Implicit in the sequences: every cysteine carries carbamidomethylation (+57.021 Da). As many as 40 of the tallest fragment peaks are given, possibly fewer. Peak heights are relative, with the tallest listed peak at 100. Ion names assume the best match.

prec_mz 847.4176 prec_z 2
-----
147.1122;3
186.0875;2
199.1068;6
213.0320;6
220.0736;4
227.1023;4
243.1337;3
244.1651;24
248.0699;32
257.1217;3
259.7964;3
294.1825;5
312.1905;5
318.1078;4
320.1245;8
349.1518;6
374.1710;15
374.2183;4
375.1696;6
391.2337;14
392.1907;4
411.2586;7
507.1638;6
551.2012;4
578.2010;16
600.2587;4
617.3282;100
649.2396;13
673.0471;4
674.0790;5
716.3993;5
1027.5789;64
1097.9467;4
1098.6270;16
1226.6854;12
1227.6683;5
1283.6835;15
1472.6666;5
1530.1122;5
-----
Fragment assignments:
147.1122  y1 +K
244.1651  y2 +P
391.2337  y3 +F
617.3282  y5 +PE
716.3993  y6 +V
1027.5789  y9 +PTL
1098.6270  y10 +A
1226.6854  y12 +GA
1283.6835  y13 +G
248.0699  b2 +SC
507.1638  b5-18
578.2010  b6-18
649.2396  b7-18
220.0736  a2
186.0875  internal GGA
199.1068  internal PT
227.1023  internal PE
257.1217  internal GGAA
294.1825  internal PTL-18
312.1905  internal PTL
349.1518  internal YGGA
374.1710  internal PEF
411.2586  internal PTLV
Candidate peptides: {"SCYGGAAPTLVPEFPK": "very high, 99%"}
PTMs: only the fixed ones
Molecular formula: C77H116N18O23S
Monoisotopic mass: 1692.8181 Da
Share of listed intensity explained: 84%
Source protein: Lipoprotein (Bd0735, Q6MPV5)
Protein's organism: Bdellovibrio bacteriovorus

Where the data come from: Sample details: organism: Bdellovibrio bacteriovorus; material: cells; extract: whole cell extract; method: Q Exactive, HCD, 120 min gradient. For digestion, trypsin was used. Method used for fragmentation: HCD.